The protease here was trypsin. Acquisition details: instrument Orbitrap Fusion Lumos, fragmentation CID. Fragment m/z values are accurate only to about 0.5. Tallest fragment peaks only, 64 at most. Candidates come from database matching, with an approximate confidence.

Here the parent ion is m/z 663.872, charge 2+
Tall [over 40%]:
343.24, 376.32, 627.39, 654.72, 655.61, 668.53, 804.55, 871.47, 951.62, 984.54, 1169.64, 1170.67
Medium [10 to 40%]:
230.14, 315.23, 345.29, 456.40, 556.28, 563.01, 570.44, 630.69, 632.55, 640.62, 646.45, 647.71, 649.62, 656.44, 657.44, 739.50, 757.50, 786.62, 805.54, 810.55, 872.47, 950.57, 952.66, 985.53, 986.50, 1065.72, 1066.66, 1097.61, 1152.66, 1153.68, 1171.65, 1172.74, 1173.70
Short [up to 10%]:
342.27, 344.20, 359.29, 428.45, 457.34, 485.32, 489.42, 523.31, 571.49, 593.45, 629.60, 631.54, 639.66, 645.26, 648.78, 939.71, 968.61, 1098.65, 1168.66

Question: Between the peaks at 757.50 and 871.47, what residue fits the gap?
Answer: Gap 113.97: asparagine (N), residue mass 114.04.

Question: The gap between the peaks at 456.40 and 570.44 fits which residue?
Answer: The gap amounts to 114.04; the matching residue is asparagine (N) at residue mass 114.04.

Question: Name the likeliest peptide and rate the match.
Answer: (+229.16)-LLNSFFNSR
Est. probability: 99%

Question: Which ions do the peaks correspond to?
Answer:
a1: 315.23
b1: 343.24
y3-NH3: 359.29
y3: 376.32
a2: 428.45
b2: 456.40
b2 M+1: 457.34
y4: 523.31
b3: 570.44
b3 M+1: 571.49
prec-H2O^2: 654.72
y6: 757.50
b5-H2O: 786.62
b5: 804.55
b5 M+1: 805.54
y7: 871.47
y7 M+1: 872.47
b6: 951.62
b6 M+1: 952.66
y8: 984.54
y8 M+1: 985.53
b7: 1065.72
b7 M+1: 1066.66
b8: 1152.66
b8 M+1: 1153.68

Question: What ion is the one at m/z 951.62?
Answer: What appears at m/z 951.62 is b6, namely the first 6 residues (LLNSFF), charge 1+.

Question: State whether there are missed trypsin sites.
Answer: No.

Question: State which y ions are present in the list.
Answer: y3, y4, y6, y7 and y8.